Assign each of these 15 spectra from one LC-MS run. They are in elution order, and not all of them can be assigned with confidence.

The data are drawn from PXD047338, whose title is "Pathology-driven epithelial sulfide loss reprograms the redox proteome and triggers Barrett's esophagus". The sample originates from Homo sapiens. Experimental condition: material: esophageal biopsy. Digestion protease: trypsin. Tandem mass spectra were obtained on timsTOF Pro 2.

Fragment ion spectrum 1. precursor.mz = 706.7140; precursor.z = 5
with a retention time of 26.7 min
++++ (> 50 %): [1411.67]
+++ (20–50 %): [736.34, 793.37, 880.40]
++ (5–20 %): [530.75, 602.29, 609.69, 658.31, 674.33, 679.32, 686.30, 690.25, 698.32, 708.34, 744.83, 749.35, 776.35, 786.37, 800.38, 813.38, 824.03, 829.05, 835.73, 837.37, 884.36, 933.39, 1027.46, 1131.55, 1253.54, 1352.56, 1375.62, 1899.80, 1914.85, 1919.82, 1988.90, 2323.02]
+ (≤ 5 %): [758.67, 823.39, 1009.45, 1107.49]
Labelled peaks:
679.32,y6
736.34,y7 +G
793.37,y8 +G
880.40,y9 +S
1027.46,y10 +F
824.03,y24+++
530.75,b10++
1131.55,b11 +A
744.83,b15++
837.37,b17++ +QG
758.67,b22+++
776.35,y8-NH3
1009.45,y10-H2O
1899.80,b19-H2O
Candidates, best first:
1. SSSKDSRPSQAAGDNQGDEAK[+27.9949]EQTFSGGTSQDTK (confidence 0.30)

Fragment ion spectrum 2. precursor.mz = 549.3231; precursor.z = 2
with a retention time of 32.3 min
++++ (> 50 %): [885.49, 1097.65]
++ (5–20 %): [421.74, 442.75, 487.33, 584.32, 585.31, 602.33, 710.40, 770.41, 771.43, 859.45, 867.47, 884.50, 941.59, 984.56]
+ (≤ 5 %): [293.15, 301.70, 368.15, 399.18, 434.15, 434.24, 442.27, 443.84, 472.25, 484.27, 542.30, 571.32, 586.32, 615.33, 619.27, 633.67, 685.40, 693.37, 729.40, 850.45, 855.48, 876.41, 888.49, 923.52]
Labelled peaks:
685.40,y6
885.49,y8 +P[+15.9949]S
984.56,y9 +V
484.27,b5
571.32,b6 +S
923.52,b9 +VRP
867.47,y8-H2O
434.24,y8-H2O++
Candidates, best first:
1. LVP[+15.9949]SASVRPR (confidence 0.50)

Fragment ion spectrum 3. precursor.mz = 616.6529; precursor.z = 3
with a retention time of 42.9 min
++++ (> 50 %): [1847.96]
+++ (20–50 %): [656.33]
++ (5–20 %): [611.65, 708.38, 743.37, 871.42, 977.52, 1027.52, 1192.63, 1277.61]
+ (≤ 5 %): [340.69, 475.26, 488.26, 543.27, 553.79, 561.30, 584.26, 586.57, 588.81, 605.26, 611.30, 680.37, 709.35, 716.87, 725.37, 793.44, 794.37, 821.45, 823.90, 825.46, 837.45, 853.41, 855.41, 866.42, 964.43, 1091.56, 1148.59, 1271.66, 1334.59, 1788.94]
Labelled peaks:
656.33,y6
743.37,y7 +S
871.42,y8 +Q
1027.52,y9 +K[+27.9949]
821.45,b6
977.52,b7 +K[+27.9949]
1192.63,b9 +QS
853.41,y8-H2O
1271.66,b10-H2O
1847.96,precursor
Candidates, best first:
1. IRDWHLK[+27.9949]QSPASPER (confidence 0.40)

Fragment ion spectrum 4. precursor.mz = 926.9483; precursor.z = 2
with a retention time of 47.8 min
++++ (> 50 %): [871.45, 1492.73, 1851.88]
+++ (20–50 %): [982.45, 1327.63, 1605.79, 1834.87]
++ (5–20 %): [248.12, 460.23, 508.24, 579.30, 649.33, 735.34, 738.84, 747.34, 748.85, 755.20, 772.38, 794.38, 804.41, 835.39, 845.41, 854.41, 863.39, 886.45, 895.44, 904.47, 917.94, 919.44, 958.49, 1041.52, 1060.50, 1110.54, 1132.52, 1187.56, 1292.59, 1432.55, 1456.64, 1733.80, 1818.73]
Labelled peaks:
248.12,y2 +QT
508.24,y4 +M[+15.9949]I
794.38,y7 +NTA
982.45,y9 +ST
772.38,b7
871.45,b8 +V
958.49,b9 +S
1605.79,b15
854.41,b8-NH3
1041.52,b10-H2O
1327.63,b13-H2O
917.94,precursor-H2O++
Candidates, best first:
1. SAELNKEVSTNTAM[+15.9949]IQT (confidence 0.75)

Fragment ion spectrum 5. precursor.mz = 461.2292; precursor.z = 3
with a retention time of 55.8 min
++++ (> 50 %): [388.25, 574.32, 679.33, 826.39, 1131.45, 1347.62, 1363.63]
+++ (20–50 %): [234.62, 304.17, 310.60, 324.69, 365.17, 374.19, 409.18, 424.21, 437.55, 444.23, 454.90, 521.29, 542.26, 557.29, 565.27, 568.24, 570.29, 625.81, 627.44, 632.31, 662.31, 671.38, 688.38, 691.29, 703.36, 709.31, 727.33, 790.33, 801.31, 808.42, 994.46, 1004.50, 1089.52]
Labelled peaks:
388.25,y3 +LQK
574.32,y5 +DA
703.36,y6 +E
679.33,b6
557.29,y5-NH3
625.81,y11-NH3++
662.31,b6-NH3
1089.52,b10-H2O
Candidates, best first:
1. NKLEGLEDALQK + an aluminium ion in place of three protons (+23.958 Da) (site open) (confidence 0.40)

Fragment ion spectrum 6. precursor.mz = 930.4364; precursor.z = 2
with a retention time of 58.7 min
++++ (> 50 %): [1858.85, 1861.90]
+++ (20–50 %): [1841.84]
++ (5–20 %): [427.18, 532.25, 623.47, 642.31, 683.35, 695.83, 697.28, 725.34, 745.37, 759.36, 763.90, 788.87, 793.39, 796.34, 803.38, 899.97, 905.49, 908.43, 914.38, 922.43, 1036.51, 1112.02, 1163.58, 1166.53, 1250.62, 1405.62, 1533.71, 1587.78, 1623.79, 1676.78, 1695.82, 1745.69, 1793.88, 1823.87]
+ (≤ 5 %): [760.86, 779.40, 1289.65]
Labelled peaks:
697.28,y8
796.34,y9 +V
1163.58,b13
1250.62,b14 +S
1623.79,b19
745.37,b8-NH3
1289.65,b15-H2O
803.38,b19-H2O++
1676.78,b20-H2O
Candidates, best first:
1. KAPGFGGFGSSAVSGGSTAAM[+15.9949] (confidence 0.60)

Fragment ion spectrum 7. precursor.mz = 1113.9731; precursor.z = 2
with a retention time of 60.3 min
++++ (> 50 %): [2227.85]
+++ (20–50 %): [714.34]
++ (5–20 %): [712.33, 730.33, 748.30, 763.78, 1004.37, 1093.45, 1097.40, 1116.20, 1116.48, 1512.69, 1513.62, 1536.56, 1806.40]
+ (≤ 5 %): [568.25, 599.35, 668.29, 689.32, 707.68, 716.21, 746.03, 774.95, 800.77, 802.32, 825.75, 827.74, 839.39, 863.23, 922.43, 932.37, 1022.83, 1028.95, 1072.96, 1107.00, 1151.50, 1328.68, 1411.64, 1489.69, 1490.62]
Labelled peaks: no ion series assigned
Candidates, best first: no peptide assigned

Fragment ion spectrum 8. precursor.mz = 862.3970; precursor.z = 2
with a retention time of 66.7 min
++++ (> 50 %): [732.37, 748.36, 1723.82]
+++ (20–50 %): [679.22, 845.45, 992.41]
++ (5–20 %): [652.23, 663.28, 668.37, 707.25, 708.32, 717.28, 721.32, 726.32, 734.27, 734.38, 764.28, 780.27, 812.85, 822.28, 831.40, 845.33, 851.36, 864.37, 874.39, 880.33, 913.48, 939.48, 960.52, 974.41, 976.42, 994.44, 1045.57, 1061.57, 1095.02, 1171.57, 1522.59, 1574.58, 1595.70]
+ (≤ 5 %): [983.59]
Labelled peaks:
732.37,y6
845.45,y7 +I
1045.57,y9 +TV
1595.70,y13
679.22,b6
780.27,b7 +T
992.41,b9 +VI
668.37,y6-CH4SO
974.41,b9-H2O
Candidates, best first:
1. GAEEM[+31.9898]ETVIPVDVM[+15.9949]R (confidence 0.35)

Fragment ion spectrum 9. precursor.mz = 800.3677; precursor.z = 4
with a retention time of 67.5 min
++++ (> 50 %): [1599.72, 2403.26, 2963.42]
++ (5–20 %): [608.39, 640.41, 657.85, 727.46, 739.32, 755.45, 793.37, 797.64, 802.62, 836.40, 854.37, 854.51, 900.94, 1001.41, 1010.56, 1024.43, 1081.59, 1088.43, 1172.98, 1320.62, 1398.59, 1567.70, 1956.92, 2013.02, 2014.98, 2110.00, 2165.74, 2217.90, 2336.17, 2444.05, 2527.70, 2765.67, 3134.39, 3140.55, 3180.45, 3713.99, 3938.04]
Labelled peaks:
854.37,y7
1001.41,y8 +M[+15.9949]
1088.43,y9 +S
1398.59,y11 +YF
1172.98,y20++
608.39,b5
755.45,b6 +F
854.51,b7 +V
900.94,b16++
727.46,a6
1599.72,precursor++
Candidates, best first:
1. RPIIQFVESGDDKNSNYFSM[+15.9949]DSM[+31.9898]EGKR (confidence 0.40)

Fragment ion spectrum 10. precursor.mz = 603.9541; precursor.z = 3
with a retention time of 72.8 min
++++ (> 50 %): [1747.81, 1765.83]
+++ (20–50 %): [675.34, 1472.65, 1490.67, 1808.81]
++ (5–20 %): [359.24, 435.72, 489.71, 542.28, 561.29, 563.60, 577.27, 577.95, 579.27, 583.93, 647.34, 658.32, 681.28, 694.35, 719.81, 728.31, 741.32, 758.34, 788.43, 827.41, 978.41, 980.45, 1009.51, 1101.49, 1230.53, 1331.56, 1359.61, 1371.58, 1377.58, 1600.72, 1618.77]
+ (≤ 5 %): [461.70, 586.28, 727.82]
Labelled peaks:
359.24,y3 +LAR
561.29,y5 +SD
675.34,y6 +N
788.43,y7 +L
758.34,b6
658.32,y6-NH3
Candidates, best first:
1. FKLEESYTLNSDLAR plus an aluminium ion in place of three protons (+23.958 Da), site not determined (confidence 0.40)

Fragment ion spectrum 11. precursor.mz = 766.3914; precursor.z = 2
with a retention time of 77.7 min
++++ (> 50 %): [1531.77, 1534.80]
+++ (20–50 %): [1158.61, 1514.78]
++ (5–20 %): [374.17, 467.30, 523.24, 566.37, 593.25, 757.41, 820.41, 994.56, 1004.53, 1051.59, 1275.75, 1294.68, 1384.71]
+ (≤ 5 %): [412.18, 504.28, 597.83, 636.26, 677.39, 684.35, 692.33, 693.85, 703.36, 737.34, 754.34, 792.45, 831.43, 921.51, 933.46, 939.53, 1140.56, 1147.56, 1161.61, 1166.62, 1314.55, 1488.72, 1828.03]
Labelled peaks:
593.25,y5
692.33,y6 +V
820.41,y7 +K
1004.53,y9 +AI
1158.61,y11 +PG
1384.71,y13 +PE
374.17,b3 +FPE
939.53,b9
684.35,y13-NH3++
921.51,b9-H2O
1531.77,precursor
412.18,int PEQG
Candidates, best first:
1. FPEPGAIKVPEQGY (confidence 0.90)
Formula: C72H106N16O21 | Precursor error: -2.3 ppm | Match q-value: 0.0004 | Organism: Homo sapiens

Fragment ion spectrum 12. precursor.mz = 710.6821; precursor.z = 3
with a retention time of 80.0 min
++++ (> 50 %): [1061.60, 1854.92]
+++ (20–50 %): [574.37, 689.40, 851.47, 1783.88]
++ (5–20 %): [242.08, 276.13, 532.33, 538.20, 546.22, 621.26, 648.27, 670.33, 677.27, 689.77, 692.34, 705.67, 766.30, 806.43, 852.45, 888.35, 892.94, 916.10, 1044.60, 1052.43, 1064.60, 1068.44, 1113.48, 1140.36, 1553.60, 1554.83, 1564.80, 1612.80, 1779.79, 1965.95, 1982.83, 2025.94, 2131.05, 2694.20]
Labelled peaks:
574.37,y5
851.47,y7 +YN
1061.60,y9 +PI
1554.83,y13
806.43,y14++ +G
1783.88,y16 +GN[+0.9840]
1854.92,y17 +A
276.13,b2 +FQ
1044.60,y9-NH3
1965.95,y18-NH3
888.35,b9-H2O
1052.43,b10-NH3
Candidates, best first:
1. FQAGN[+0.9840]GSWGYPIYNGTLKR (confidence 0.35)

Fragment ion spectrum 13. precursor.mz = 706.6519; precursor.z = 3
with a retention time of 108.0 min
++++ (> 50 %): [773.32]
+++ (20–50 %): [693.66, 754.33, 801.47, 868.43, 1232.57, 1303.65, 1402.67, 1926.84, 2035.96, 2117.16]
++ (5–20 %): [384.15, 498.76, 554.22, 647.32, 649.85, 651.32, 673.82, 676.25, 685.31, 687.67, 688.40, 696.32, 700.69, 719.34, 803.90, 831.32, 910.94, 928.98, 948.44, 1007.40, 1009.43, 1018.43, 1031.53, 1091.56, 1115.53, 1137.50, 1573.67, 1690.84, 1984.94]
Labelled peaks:
384.15,y3 +FM[+15.9949]A
773.32,y6 +PYE
554.22,b5
1232.57,b11
Candidates, best first:
1. TNGKEPELLEPIPYEFM[+15.9949]A, carrying an aluminium ion in place of three protons (+23.958 Da) at an undetermined site (confidence 0.30)

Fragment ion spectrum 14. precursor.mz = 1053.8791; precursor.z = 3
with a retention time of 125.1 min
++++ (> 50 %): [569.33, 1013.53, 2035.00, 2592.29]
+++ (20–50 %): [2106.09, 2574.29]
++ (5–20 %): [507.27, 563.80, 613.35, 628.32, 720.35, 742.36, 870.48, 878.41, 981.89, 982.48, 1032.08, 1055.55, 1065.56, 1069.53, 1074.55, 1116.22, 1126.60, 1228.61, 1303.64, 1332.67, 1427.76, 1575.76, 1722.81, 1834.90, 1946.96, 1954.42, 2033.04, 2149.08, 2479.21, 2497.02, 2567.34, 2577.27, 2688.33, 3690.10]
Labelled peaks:
1013.53,y8
507.27,y8++
1126.60,y9 +L
563.80,y9++
613.35,y10++ +V
2033.04,b18
1575.76,b14-NH3
Candidates, best first:
1. QTVSM[+15.9949]AINEVFNELILDVLKQGYMMKK picked at isotope +1 (confidence 0.50)
2. QTVSM[+15.9949]AIN[+0.9840]EVFNELILDVLKQGYMMKK (confidence 0.05)
3. QTVSM[+15.9949]AINEVFN[+0.9840]ELILDVLKQGYMMKK (confidence 0.05)

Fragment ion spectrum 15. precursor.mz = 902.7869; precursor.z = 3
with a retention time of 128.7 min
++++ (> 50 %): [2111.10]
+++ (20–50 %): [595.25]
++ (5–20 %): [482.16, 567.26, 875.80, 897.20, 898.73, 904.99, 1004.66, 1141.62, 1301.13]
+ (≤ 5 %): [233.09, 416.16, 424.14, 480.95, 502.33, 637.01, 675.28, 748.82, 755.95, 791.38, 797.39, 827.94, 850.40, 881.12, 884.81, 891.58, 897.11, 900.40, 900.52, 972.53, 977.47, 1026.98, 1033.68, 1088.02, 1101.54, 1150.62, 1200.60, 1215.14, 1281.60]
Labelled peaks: no ion series assigned
Candidates, best first: none found